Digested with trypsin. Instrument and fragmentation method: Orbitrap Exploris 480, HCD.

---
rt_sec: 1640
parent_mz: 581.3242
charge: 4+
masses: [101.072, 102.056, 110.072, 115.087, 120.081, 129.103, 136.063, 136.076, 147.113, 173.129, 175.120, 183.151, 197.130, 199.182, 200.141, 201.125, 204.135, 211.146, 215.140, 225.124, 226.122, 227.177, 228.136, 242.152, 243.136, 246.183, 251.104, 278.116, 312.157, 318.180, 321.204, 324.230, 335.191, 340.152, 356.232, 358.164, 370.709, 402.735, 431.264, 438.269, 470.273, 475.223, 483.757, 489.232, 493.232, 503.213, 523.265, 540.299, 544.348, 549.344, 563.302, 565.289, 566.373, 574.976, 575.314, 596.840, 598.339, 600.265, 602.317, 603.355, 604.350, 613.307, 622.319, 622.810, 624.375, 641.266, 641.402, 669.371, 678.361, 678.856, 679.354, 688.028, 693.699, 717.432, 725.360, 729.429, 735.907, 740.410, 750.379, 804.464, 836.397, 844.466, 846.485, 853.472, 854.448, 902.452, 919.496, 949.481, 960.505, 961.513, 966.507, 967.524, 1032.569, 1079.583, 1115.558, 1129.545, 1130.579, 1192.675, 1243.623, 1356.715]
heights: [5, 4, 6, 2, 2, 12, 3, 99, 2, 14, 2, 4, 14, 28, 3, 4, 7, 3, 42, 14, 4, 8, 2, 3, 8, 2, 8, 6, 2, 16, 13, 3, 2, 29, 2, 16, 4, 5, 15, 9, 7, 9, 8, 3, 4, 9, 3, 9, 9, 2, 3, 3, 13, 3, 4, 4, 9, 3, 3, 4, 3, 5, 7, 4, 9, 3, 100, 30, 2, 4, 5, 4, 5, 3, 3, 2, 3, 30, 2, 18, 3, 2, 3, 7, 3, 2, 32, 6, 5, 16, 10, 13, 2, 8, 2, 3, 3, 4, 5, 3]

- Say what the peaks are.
  147.11 = y1, 246.18 = y2, 470.27 = y4, 598.34 = y5, 669.37 = y6, 335.19 = y6++, 740.41 = y7, 370.71 = y7++, 967.52 = y9, 227.18 = b2, 1079.58 = b9, 540.30 = b9++, 1192.68 = b10, 596.84 = b10++, 678.36 = b11++, 129.10 = y1-H2O, 854.45 = b15-NH3++, 961.51 = b17-H2O++, 199.18 = a2, 340.15 = int. DEI-H2O, 358.16 = int. DEI, 101.07 = imm. Q, 102.06 = imm. E, 110.07 = imm. H, 136.08 = imm. Y

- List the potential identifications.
  IIQQVRPDEIYNLAAQSHVK
ID confidence: 99%
Competing matches: none

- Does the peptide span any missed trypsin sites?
  There are none.

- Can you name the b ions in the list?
  b2, b9, b10 and b11.

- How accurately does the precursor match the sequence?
  The expected m/z is 581.3196, making the error +8.0 ppm.